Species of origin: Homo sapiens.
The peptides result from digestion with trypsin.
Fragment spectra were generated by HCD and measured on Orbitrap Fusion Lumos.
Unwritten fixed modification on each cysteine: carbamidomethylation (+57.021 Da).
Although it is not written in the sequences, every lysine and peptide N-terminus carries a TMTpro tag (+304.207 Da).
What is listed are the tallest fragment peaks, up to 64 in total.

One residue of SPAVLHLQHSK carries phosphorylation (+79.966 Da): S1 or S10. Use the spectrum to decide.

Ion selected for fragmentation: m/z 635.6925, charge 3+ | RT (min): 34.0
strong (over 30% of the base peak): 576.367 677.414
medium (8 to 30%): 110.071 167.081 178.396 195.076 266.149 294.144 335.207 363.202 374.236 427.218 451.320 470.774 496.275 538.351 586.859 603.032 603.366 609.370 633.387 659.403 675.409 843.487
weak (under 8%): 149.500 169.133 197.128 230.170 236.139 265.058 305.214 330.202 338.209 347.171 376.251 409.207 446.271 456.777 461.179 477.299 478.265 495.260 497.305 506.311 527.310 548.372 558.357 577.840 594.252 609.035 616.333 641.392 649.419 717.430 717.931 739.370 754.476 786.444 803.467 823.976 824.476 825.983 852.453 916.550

A modification at S1 accounts for y2 at 538.351, y8²⁺ at 633.387 and y3 at 675.409, whereas one at S10 does not. The residue carrying it is S1: S[Phospho]PAVLHLQHSK.

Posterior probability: 99%
Fragment matches: {"110.071": "imm. H", "305.214": "intact tag", "338.209": "y3²⁺", "446.271": "b6-H3PO4²⁺", "451.320": "y1", "495.260": "b6²⁺", "527.310": "y6²⁺", "538.351": "y2", "603.032": "prec-H3PO4³⁺", "633.387": "y8²⁺", "641.392": "b4-H3PO4", "675.409": "y3", "717.430": "y10²⁺", "717.931": "y10²⁺ 13C", "739.370": "b4", "754.476": "b5-H3PO4", "786.444": "y4-NH3", "803.467": "y4", "852.453": "b5", "916.550": "y5"}